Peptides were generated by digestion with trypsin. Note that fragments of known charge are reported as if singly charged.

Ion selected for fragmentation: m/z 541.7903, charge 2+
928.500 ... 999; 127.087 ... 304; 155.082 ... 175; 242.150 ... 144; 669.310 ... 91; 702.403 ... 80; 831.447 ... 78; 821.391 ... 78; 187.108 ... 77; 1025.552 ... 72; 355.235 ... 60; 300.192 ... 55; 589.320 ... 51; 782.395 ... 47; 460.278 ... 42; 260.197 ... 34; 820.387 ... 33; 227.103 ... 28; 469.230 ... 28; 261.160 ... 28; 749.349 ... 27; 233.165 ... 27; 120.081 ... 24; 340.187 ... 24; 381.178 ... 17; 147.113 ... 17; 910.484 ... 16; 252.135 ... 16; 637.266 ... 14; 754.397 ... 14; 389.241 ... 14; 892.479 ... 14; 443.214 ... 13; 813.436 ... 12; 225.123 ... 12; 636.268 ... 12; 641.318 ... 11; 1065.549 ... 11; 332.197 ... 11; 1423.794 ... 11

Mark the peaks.
mz,ion
928.500,y8
127.087,a2
155.082,b2
669.310,int(PEIEAE)
702.403,y6
831.447,y7
1025.552,y9
589.320,y5
460.278,y4
260.197,y2
227.103,int(PE)
469.230,int(PEIE)
340.187,int(PEI)
381.178,b4
147.113,y1
910.484,y8-H2O
252.135,b3
389.241,y3
443.214,int(EIEA)
813.436,y7-H2O

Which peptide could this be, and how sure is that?
GPPEIEAELK 99%

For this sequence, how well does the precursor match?
Referenced to the computed m/z of 541.7900, the error is +0.5 ppm.

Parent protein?
Small ribosomal subunit protein mS29 (LOC113496668, A0A7E5VUE2, Trichoplusia ni), residues 345 to 354.

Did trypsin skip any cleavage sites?
Count: 0.

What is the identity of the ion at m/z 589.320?
The peak at m/z 589.320 is assigned to y5, which represents the last 5 residues (EAELK), charge 1+.